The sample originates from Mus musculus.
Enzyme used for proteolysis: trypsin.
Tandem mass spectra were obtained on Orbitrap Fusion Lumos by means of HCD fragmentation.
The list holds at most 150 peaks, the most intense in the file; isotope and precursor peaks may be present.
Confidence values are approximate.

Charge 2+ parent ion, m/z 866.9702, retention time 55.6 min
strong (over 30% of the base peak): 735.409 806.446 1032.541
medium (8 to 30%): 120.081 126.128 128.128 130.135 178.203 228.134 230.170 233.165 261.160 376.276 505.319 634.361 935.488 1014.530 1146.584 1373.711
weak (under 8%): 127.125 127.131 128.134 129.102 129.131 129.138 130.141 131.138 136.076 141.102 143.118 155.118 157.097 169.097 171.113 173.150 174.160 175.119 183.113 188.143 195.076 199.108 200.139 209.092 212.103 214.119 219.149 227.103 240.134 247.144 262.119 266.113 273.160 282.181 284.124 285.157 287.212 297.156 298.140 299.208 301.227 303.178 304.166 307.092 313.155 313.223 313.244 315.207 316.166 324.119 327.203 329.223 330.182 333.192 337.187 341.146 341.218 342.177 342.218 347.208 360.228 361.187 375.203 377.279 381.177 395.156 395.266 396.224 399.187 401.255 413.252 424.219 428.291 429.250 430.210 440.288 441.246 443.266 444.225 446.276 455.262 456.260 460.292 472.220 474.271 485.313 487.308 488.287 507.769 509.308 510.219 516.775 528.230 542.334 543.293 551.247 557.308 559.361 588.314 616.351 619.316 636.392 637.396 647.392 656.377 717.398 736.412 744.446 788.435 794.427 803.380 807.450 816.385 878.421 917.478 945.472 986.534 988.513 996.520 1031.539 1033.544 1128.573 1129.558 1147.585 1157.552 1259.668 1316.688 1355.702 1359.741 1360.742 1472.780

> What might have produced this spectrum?
1. IFVGGLNPEATEEK(tmt) (prob. 0.99)

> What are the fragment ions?
120.08	F immonium
126.13	tag reporter
127.13	tag reporter
127.13	tag reporter
128.13	tag reporter
128.13	tag reporter
129.10	int VG-CO
129.13	tag reporter
129.14	tag reporter
130.14	tag reporter
130.14	tag reporter
131.14	tag reporter
143.12	int GL-CO
157.10	int VG
171.11	int GL
199.11	int PE-CO
200.14	int LN-CO
209.09	int PE-H2O
212.10	int NP
214.12	int VGG
219.15	int FV-CO
227.10	int PE
228.13	int LN
230.17	cleaved tag
233.17	a2
247.14	int FV
261.16	b2
285.16	int GLN
298.14	int PEA
304.17	int FVG
327.20	int VGGL
341.15	int NPE
342.18	int GGLN
360.23	b3
361.19	int FVGG
376.28	y1
377.28	y1 isotope
399.19	int PEAT
446.28	a5
474.27	b5
487.31	y2-H2O
488.29	y2-NH3
505.32	y2
507.77	y7-H2O++
516.78	y7++
528.23	int PEATE
616.35	y3-H2O
634.36	y3
717.40	y4-H2O
735.41	y4
736.41	y4 isotope
788.44	y5-H2O
806.45	y5
807.45	y5 isotope
917.48	y6-H2O
935.49	y6
1014.53	y7-H2O
1032.54	y7
1033.54	y7 isotope
1128.57	y8-H2O
1129.56	y8-NH3
1146.58	y8
1147.59	y8 isotope
1259.67	y9
1316.69	y10
1355.70	y11-H2O
1373.71	y11
1472.78	y12

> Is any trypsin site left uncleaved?
There are none.

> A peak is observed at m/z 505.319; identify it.
m/z 505.319 corresponds to y2, i.e. the last 2 residues (EK), charge 1+.